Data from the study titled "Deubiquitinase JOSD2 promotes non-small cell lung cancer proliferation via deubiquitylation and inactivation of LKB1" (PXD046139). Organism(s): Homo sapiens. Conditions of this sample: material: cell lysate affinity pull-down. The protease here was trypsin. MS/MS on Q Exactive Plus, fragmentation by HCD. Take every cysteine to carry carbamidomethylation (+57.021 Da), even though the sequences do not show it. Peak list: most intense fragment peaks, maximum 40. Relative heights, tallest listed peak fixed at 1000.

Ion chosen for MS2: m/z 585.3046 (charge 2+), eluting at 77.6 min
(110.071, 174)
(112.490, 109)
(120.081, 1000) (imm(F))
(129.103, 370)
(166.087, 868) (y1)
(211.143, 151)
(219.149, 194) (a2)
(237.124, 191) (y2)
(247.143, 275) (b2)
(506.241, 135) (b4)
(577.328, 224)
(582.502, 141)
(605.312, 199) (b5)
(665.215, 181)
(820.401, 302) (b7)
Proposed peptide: FVVCVSQLAF
Conf.: confident, 99%
Protein: Protein SLX4IP (SLX4IP, Q5VYV7); Location: 114-123; Protein's organism: Homo sapiens; Specificity: one end was not made by the enzyme; Residues whose order the peaks leave open: F1-V2, V3-C4, S6-Q7